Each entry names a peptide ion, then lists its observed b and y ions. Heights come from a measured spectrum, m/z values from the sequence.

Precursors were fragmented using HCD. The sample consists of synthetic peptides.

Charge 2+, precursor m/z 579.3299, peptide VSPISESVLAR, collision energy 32
peak_mz: 175.119 | relInt: 2 | assignment: y1,
peak_mz: 187.108 | relInt: 7 | assignment: b2,
peak_mz: 246.156 | relInt: 2 | assignment: y2,
peak_mz: 359.240 | relInt: 3 | assignment: y3,
peak_mz: 458.309 | relInt: 3 | assignment: y4,
peak_mz: 486.280 | relInt: 52 | assignment: y9++,
peak_mz: 529.796 | relInt: 5 | assignment: y10++,
peak_mz: 545.341 | relInt: 13 | assignment: y5,
peak_mz: 674.383 | relInt: 12 | assignment: y6,
peak_mz: 761.415 | relInt: 100 | assignment: y7,
peak_mz: 874.499 | relInt: 20 | assignment: y8,
peak_mz: 971.552 | relInt: 23 | assignment: y9,
peak_mz: 1058.584 | relInt: 3 | assignment: y10

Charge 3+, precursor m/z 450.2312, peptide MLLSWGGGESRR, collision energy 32
peak_mz: 175.119 | relInt: 12 | assignment: y1,
peak_mz: 209.630 | relInt: 2 | assignment: y3++,
peak_mz: 245.132 | relInt: 18 | assignment: b2,
peak_mz: 331.172 | relInt: 1 | assignment: y6++,
peak_mz: 358.216 | relInt: 2 | assignment: b3,
peak_mz: 359.683 | relInt: 9 | assignment: y7++,
peak_mz: 418.252 | relInt: 4 | assignment: y3,
peak_mz: 452.723 | relInt: 23 | assignment: y8++,
peak_mz: 496.239 | relInt: 59 | assignment: y9++,
peak_mz: 552.781 | relInt: 100 | assignment: y10++,
peak_mz: 609.323 | relInt: 35 | assignment: y11++,
peak_mz: 661.338 | relInt: 2 | assignment: y6,
peak_mz: 718.359 | relInt: 6 | assignment: y7

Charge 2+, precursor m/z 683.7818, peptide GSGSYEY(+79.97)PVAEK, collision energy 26
peak_mz: 145.061 | relInt: 15 | assignment: b2,
peak_mz: 147.113 | relInt: 17 | assignment: y1,
peak_mz: 202.082 | relInt: 3 | assignment: b3,
peak_mz: 276.155 | relInt: 17 | assignment: y2,
peak_mz: 289.114 | relInt: 29 | assignment: b4,
peak_mz: 347.193 | relInt: 30 | assignment: y3,
peak_mz: 446.261 | relInt: 2 | assignment: y4,
peak_mz: 452.178 | relInt: 10 | assignment: b5,
peak_mz: 458.197 | relInt: 10 | assignment: y7++,
peak_mz: 539.728 | relInt: 100 | assignment: y8++,
peak_mz: 543.314 | relInt: 76 | assignment: y5,
peak_mz: 581.220 | relInt: 5 | assignment: b6,
peak_mz: 583.244 | relInt: 33 | assignment: y9++,
peak_mz: 611.755 | relInt: 32 | assignment: y10++,
peak_mz: 655.271 | relInt: 14 | assignment: y11++,
peak_mz: 786.343 | relInt: 79 | assignment: y6,
peak_mz: 824.250 | relInt: 8 | assignment: b7,
peak_mz: 915.386 | relInt: 97 | assignment: y7,
peak_mz: 921.303 | relInt: 1 | assignment: b8,
peak_mz: 1020.371 | relInt: 7 | assignment: b9,
peak_mz: 1078.449 | relInt: 85 | assignment: y8,
peak_mz: 1091.408 | relInt: 5 | assignment: b10,
peak_mz: 1165.481 | relInt: 14 | assignment: y9,
peak_mz: 1220.451 | relInt: 4 | assignment: b11,
peak_mz: 1222.503 | relInt: 10 | assignment: y10

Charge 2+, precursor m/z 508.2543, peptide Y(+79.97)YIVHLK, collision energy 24
peak_mz: 147.113 | relInt: 21 | assignment: y1,
peak_mz: 260.197 | relInt: 23 | assignment: y2,
peak_mz: 305.208 | relInt: 2 | assignment: y5++,
peak_mz: 386.739 | relInt: 11 | assignment: y6++,
peak_mz: 397.256 | relInt: 55 | assignment: y3,
peak_mz: 407.100 | relInt: 57 | assignment: b2,
peak_mz: 496.324 | relInt: 87 | assignment: y4,
peak_mz: 520.184 | relInt: 32 | assignment: b3,
peak_mz: 609.408 | relInt: 100 | assignment: y5,
peak_mz: 619.253 | relInt: 6 | assignment: b4,
peak_mz: 756.312 | relInt: 18 | assignment: b5,
peak_mz: 772.472 | relInt: 16 | assignment: y6,
peak_mz: 869.396 | relInt: 16 | assignment: b6

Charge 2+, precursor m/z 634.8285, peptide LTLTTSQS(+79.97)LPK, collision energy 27
peak_mz: 147.113 | relInt: 6 | assignment: y1,
peak_mz: 215.139 | relInt: 89 | assignment: b2,
peak_mz: 244.166 | relInt: 48 | assignment: y2,
peak_mz: 328.223 | relInt: 4 | assignment: b3,
peak_mz: 357.250 | relInt: 9 | assignment: y3,
peak_mz: 420.697 | relInt: 5 | assignment: y7++,
peak_mz: 429.271 | relInt: 16 | assignment: b4,
peak_mz: 471.221 | relInt: 7 | assignment: y8++,
peak_mz: 524.248 | relInt: 7 | assignment: y4,
peak_mz: 527.763 | relInt: 21 | assignment: y9++,
peak_mz: 530.318 | relInt: 2 | assignment: b5,
peak_mz: 578.286 | relInt: 7 | assignment: y10++,
peak_mz: 652.307 | relInt: 4 | assignment: y5,
peak_mz: 739.339 | relInt: 37 | assignment: y6,
peak_mz: 745.409 | relInt: 2 | assignment: b7,
peak_mz: 840.386 | relInt: 75 | assignment: y7,
peak_mz: 941.434 | relInt: 100 | assignment: y8,
peak_mz: 1054.518 | relInt: 73 | assignment: y9,
peak_mz: 1155.566 | relInt: 16 | assignment: y10